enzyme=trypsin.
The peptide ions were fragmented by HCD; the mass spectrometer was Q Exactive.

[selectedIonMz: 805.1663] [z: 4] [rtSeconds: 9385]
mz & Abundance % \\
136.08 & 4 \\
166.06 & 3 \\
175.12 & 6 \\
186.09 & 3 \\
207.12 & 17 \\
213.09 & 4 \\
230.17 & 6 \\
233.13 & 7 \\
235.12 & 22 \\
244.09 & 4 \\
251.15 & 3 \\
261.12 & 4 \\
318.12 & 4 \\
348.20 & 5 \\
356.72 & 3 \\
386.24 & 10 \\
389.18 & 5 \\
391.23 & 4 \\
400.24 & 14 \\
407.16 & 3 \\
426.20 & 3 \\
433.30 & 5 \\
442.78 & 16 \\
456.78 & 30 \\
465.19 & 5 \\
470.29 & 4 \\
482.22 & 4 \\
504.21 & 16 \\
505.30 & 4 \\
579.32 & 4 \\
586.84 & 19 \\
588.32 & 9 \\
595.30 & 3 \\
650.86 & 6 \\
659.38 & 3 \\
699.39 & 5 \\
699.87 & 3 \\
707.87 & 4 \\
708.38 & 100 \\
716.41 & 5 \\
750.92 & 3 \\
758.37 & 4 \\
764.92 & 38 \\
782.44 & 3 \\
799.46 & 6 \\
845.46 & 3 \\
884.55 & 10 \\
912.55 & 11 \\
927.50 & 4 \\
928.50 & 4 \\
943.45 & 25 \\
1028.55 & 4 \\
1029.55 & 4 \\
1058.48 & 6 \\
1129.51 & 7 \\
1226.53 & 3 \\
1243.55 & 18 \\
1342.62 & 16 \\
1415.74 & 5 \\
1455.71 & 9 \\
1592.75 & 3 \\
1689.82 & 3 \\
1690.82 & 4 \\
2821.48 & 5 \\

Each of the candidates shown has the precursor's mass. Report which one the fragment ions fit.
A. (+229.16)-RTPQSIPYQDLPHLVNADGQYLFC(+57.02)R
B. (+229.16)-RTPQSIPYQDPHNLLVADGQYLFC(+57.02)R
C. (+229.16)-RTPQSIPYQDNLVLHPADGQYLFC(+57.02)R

A, i.e. (+229.16)-RTPQSIPYQDLPHLVNADGQYLFC(+57.02)R.

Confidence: 99%
Ions assigned: y(1) 175.12, y(3) 482.22, y(4) 595.30, y(5) 758.37, y(7) 943.45, y(8) 1058.48, y(9) 1129.51, y(10) 1243.55, y(11) 1342.62, y(12) 1455.71, y(13) 1592.75, y(14) 1689.82, b(4)++ 356.72, b(5) 799.46, b(5)++ 400.24, b(6) 912.55, b(6)++ 456.78, b(7)++ 505.30, b(8)++ 586.84, b(9)++ 650.86, b(10) 1415.74, b(10)++ 708.38, b(11)++ 764.92, b(13)+++ 588.32, y(2)-NH3 318.12, y(3)-NH3 465.19, y(10)-NH3 1226.53, b(2)-NH3 470.29, b(4)-NH3++ 348.20, b(5)-NH3 782.44, b(5)-H2O++ 391.23, b(10)-NH3++ 699.87, a(6) 884.55, internal NA 186.09, internal PH-CO 207.12, internal PY-CO 233.13, internal PH 235.12, internal QD 244.09, internal HL 251.15, internal PY 261.12, internal PYQ 389.18, internal YQD 407.16, internal PYQD 504.21, Imm-Y 136.08, cleaved tag 230.17, y(14) iso1 1690.82